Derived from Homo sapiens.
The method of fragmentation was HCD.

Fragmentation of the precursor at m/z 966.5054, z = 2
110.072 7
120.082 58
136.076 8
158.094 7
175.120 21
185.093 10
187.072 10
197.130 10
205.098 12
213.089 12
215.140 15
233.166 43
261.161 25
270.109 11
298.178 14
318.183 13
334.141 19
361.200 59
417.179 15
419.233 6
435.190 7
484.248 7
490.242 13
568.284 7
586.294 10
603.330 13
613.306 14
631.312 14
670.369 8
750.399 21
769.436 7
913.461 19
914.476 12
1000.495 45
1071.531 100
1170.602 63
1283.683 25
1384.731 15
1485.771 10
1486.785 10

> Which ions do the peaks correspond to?
y1 175.12, y2 361.20, y3 490.24, y4 603.33, y5 750.40, y6 913.46, y7 1000.50, y8 1071.53, y9 1170.60, y10 1283.68, y11 1384.73, y12 1485.77, b2 261.16, b3 318.18, y1-NH3 158.09, b6-H2O 631.31, a2 233.17, int. GE 187.07, int. TL-H2O 197.13, int. FG 205.10, int. TL 215.14, int. FGE 334.14, int. FGET 435.19, F immonium 120.08, Y immonium 136.08, y12 13C 1486.79

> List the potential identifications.
- IFGETTLVASYFLEWR, 99%

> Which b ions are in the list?
b2 and b3.

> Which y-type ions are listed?
y1, y2, y3, y4, y5, y6, y7, y8, y9, y10, y11 and y12.

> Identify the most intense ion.
m/z 1071.531, ion y8, the last 8 residues (ASYFLEWR), charge 1+.

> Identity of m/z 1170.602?
The m/z 1170.602 peak is y9, meaning the last 9 residues (VASYFLEWR), charge 1+.